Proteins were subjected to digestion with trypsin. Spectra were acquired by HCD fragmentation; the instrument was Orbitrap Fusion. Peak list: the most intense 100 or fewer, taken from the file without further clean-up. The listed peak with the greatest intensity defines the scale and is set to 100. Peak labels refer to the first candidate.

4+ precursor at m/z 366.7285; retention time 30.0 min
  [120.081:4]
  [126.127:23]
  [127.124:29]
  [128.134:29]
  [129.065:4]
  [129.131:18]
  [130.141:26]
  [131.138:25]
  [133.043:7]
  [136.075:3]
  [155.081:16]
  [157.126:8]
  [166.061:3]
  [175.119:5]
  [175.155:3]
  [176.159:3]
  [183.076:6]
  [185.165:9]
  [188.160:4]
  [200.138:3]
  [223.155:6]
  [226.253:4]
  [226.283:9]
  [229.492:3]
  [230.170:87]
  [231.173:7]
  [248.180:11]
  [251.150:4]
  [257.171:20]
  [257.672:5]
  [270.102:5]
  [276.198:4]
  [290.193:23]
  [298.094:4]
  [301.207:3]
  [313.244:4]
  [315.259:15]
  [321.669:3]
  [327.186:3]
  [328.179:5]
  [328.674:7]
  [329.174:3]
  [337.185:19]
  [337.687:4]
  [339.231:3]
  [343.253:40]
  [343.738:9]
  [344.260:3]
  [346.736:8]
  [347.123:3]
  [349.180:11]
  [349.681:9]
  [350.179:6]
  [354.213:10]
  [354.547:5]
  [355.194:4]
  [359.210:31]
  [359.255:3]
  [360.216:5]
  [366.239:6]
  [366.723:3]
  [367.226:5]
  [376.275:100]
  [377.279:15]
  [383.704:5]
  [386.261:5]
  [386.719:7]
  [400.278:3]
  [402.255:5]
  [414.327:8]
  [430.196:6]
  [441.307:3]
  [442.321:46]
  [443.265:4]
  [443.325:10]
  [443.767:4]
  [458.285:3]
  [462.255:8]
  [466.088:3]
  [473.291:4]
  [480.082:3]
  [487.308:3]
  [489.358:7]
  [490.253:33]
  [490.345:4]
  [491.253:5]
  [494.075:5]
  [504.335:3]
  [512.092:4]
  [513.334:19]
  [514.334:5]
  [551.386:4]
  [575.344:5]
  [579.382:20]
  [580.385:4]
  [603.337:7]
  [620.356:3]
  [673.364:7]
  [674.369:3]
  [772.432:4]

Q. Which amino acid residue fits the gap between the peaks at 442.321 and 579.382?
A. Taking the difference yields 137.061, in agreement with histidine (H), residue mass 137.059.

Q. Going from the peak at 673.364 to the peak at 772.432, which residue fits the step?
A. The gap is 99.068, which matches valine (V), residue mass 99.068.

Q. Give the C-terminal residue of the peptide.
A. K, that is, lysine.

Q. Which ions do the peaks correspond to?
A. y1 +K(+229.16) at 376.275, y2 +H at 513.334, y2 2+ at 257.171, y3 +C(+57.02) at 673.364, y3 2+ at 337.185, y4 +V at 772.432, y4 2+ at 386.719, y5 2+ +I at 443.265, b1 +(+229.16)-L at 343.253, b2 +V at 442.321, b3 +H at 579.382, b3 2+ at 290.193, b4 2+ +I at 346.736, y3-NH3 2+ at 328.674, a1 at 315.259, a2 at 414.327, a3 at 551.386, int(HI-CO) at 223.155, int(HI) at 251.150, int(C(+57.02)H-CO) at 270.102, int(C(+57.02)H) at 298.094, imm. C(cam) at 133.043, intact tag at 230.170, reporter at 126.127, reporter at 127.124, reporter at 128.134, reporter at 129.131, reporter at 130.141, reporter at 131.138, intact tag iso1 at 231.173, y2 2+ iso1 at 257.672, y3-NH3 2+ iso1 at 329.174, y3 2+ iso1 at 337.687, y1 iso1 at 377.279, b2 iso1 at 443.325, y5 2+ iso1 at 443.767, y2 iso1 at 514.334, b3 iso1 at 580.385, y3 iso1 at 674.369

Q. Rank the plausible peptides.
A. (+229.16)-LVHIVC(+57.02)HK(+229.16), 0.99

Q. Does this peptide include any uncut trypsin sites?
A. No missed sites.

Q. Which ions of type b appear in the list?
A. b1, b2, b3 and b4.